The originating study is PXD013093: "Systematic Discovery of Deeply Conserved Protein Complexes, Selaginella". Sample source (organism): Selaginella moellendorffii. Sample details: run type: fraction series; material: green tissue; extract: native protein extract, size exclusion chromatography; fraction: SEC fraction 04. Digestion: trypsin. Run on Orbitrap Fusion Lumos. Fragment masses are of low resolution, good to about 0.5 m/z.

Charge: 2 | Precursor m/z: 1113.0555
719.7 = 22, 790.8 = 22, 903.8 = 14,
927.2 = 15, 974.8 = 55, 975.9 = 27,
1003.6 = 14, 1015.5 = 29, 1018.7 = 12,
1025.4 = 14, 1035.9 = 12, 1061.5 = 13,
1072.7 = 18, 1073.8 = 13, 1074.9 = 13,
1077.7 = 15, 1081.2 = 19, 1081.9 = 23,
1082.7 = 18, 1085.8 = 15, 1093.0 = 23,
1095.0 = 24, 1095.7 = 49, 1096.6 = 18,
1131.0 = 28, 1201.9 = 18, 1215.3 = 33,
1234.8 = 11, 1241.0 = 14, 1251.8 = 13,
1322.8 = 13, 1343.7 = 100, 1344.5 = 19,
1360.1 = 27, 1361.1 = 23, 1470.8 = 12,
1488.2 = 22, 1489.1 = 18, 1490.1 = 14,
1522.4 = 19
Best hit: M(ox)FNDDVQGTAGVALAGLFGAVR, probability 90%
Chemical formula: C97H153N27O31S
Calculated mass: 2224.0947 Da
Matched intensity: 45%
Bond coverage: 8 of 21
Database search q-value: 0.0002
Observed mass: 2224.096 Da
Stretches of unproven order: M1-V6, G8-T9, G11-V12, G16-R22
Peaks accounted for:
| m/z | ion |
|---|---|
| 719.7 | y7 |
| 790.8 | y8 |
| 903.8 | y9 |
| 974.8 | y10 |
| 975.9 | y10 13C |
| 1077.7 | b10-H2O |
| 1095.7 | b10 |
| 1096.6 | b10 13C |
| 1131.0 | y12 |
| 1201.9 | y13 |
| 1234.8 | b12-NH3 |
| 1251.8 | b12 |
| 1322.8 | b13 |
| 1360.1 | y15 |
| 1361.1 | y15 13C |
| 1488.2 | y16 |
| 1489.1 | y16 13C |